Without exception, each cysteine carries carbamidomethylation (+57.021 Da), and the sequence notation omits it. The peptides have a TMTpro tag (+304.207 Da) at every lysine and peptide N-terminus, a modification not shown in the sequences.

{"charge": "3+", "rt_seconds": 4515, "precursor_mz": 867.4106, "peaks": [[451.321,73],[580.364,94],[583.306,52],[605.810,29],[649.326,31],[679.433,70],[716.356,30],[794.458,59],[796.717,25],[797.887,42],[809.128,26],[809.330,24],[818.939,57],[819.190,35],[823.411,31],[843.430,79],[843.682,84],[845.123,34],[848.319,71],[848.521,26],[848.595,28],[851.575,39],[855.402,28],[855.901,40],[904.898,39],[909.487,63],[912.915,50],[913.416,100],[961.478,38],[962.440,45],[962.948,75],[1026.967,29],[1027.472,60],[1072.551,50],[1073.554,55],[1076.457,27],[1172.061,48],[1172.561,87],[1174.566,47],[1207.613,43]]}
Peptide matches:
1. YDNNNLS(+79.97)VSHYDDVEK (60%)
2. YDNNNLSVS(+79.97)HYDDVEK (25%)
The doubt is over which residue is modified.
Protein's organism: Plasmodium falciparum
Observed mass: 2599.210 Da
Peak labels, assuming the first: 451.321 [y1]; 580.364 [y2]; 679.433 [y3]; 794.458 [y4]; 909.487 [y5]; 1072.551 [y6]; 583.306 [b2]; 1073.554 [y6 M+1]

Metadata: This one is from Plasmodium falciparum 3D7. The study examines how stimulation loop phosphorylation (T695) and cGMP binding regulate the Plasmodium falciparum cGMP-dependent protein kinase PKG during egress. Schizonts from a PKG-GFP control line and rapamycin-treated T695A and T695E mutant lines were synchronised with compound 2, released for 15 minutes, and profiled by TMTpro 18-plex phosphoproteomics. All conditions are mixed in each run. Conditions of this sample: strain: 3D7; material: schizonts; treatment: compound 2 for 2 h then washout for 15 min; extract: phosphopeptides (SMOAC TiO2 and Fe-NTA), high pH reversed-phase fraction; tmt mix: PKG-GFP control, pkg T695A and pkg T695E lines (rapamycin treated), 3 biological x 2 technical replicates; fraction: 4. The enzyme used for digestion was trypsin. MS/MS on Orbitrap Eclipse, fragmentation by CID.